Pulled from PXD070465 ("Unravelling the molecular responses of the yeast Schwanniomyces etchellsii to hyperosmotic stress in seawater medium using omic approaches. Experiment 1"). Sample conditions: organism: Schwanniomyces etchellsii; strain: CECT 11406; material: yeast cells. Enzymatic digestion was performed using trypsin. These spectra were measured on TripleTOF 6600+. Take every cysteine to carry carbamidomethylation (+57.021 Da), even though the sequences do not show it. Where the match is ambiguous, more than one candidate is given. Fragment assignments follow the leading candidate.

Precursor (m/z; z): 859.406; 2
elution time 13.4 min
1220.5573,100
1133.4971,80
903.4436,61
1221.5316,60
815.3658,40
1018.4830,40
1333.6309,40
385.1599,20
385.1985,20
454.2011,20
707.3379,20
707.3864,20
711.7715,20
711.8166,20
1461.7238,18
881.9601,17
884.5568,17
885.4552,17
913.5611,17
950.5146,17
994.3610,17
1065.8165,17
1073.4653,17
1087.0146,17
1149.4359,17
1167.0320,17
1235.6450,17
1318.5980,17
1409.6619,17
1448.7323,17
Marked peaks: 903.4436: y8 | 1018.4830: y9 +D | 1133.4971: y10 +D | 1220.5573: y11 +S | 1333.6309: y12 +I | 815.3658: b10 | 885.4552: y8-H2O
Candidate: AGGAAGISDDPTQDSSLR
Posterior probability: 0.90
Formula: C68H112N22O30; Share of listed intensity explained: 45%; Bonds covered: 5 of 17; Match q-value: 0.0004; Measured neutral mass: 1716.797 Da